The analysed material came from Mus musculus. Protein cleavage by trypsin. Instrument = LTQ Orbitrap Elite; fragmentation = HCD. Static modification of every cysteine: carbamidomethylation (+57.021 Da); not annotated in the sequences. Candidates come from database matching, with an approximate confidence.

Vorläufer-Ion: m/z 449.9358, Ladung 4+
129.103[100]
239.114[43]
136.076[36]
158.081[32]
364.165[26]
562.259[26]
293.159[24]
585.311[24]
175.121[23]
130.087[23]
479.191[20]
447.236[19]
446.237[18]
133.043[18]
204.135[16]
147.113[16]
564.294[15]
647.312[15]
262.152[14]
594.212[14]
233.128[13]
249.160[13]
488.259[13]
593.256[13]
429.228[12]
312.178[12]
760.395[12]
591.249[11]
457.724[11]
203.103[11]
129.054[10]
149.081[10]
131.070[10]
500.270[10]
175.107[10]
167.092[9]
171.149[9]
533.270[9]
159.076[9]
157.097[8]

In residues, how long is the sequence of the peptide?
Peptide length = 15 residues.

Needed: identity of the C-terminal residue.
K (lysine).

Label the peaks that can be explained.
147.113 is y1 +K; 204.135 is y2 +G; 364.165 is y3 +C; 479.191 is y4 +D; 239.114 is b2 +TH; 457.724 is b8 2+; 129.103 is y1-H2O; 130.087 is y1-NH3; 593.256 is b10-H2O 2+; 133.043 is imm. C(cam); 136.076 is imm. Y

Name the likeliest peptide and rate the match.
* THTGEKPYECDDCGK, 0.99

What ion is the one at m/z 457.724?
The peak at m/z 457.724 is the ion b8 2+, which here means the first 8 residues (THTGEKPY), charge 2+.

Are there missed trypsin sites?
The peptide contains none.

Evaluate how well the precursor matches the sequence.
Computed m/z 449.9358, giving 0.0 ppm error.

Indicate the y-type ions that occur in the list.
y1, y2, y3 and y4.